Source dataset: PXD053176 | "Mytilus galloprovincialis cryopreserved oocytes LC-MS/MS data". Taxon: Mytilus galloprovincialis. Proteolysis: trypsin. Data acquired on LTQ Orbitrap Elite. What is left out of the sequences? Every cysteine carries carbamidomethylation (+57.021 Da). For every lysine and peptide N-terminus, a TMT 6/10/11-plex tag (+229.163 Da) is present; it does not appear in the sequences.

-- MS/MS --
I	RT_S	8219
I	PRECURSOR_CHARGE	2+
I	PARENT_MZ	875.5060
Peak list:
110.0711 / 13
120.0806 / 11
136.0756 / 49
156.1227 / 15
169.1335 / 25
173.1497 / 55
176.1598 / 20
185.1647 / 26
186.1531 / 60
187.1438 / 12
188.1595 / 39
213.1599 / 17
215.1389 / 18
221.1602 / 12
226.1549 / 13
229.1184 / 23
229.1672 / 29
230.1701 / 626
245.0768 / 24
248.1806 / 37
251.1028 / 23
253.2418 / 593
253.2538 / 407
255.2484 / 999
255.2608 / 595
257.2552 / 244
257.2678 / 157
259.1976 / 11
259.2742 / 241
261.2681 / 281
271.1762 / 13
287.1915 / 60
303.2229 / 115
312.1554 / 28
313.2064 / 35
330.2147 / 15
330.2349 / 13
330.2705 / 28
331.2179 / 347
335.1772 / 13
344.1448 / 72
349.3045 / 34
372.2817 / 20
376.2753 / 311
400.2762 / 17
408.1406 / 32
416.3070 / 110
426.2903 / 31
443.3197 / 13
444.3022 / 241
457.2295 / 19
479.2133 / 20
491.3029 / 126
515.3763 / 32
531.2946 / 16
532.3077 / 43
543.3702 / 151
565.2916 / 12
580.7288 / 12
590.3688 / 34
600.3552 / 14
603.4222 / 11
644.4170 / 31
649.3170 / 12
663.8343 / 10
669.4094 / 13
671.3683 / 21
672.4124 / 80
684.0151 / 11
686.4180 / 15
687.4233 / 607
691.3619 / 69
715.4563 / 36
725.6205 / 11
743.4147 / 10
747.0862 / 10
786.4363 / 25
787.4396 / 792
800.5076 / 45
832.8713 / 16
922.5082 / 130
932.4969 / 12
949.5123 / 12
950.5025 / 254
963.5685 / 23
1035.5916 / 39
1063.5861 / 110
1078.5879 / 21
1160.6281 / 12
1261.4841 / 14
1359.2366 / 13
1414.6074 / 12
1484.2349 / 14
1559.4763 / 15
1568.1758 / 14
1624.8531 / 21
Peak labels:
136.0756  Imm-Y
230.1701  intact tag
303.2229  a1
312.1554  int PVD
331.2179  b1
344.1448  int VED
376.2753  y1
408.1406  int EDY
416.3070  a2
426.2903  b2-H2O
444.3022  b2
457.2295  int IVED
491.3029  y2
515.3763  a3
531.2946  y7-NH3++
543.3702  b3
590.3688  y3
644.4170  a4
669.4094  y4-H2O
672.4124  b4
687.4233  y4
787.4396  b5
800.5076  y5
922.5082  a6
932.4969  b6-H2O
950.5025  b6
963.5685  y6
1035.5916  a7
1063.5861  b7
1078.5879  y7
Candidates:
1) TIVEDYIPVDK [almost certain]
Modifications: only the fixed ones
Formula: C75[13C]8H134N14[15N]2O24
Calculated mass: 1748.9966 Da
Cleavages seen: 10 of 10
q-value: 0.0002
From protein: ZP domain-containing protein (MGAL_10B092355A, A0A8B6GHH0)
Observed mass: 1748.997 Da